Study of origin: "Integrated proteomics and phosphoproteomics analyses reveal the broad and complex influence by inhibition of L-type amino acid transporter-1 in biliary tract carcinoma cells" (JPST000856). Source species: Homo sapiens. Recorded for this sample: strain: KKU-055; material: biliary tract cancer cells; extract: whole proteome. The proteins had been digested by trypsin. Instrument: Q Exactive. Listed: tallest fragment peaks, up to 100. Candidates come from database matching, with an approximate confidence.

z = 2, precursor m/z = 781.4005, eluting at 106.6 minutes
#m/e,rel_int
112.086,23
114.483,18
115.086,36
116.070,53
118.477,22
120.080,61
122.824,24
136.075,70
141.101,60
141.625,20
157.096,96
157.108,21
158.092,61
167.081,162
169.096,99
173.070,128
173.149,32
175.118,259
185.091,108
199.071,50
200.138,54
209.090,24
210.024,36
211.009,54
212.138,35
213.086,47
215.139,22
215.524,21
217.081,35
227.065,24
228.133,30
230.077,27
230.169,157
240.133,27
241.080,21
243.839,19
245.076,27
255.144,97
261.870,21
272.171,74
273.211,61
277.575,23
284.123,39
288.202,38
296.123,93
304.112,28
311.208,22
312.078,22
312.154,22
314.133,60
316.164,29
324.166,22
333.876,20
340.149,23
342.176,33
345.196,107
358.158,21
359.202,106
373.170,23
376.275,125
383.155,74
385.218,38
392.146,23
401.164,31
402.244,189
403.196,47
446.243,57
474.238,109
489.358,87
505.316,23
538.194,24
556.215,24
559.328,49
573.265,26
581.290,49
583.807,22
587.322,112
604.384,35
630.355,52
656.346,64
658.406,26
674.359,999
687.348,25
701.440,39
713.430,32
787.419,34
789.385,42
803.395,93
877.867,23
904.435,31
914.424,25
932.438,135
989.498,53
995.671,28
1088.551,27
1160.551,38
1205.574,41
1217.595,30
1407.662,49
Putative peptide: (tmt)-DELSEEIN(deam)NLR (almost certain, 99%)
Modifications: a TMT 6/10/11-plex tag on the N-terminus and deamidation on N8; Share of listed intensity explained: 48%; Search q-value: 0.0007; Species: Homo sapiens
Peak labels: {"immonium R-NH3": 112.086, "y1-H2O": 157.108, "y1-NH3": 158.092, "y1": 175.118, "int(SE-H2O)": 199.071, "int(NL-CO)": 200.138, "int(SE)": 217.081, "int(NL)": 228.133, "int(N(deam)N)": 230.077, "cleaved tag": 230.169, "y2": 288.202, "int(EIN(deam)-H2O)": 340.149, "b1": 345.196, "int(EIN(deam))": 358.158, "y3-NH3": 385.218, "y3": 402.244, "a2": 446.243, "b2": 474.238, "a3": 559.328, "b3": 587.322, "y5": 630.355, "b4-H2O": 656.346, "b4": 674.359, "b5": 803.395, "b6-H2O": 914.424, "b6": 932.438, "y9": 1088.551, "b8": 1160.551, "y10": 1217.595}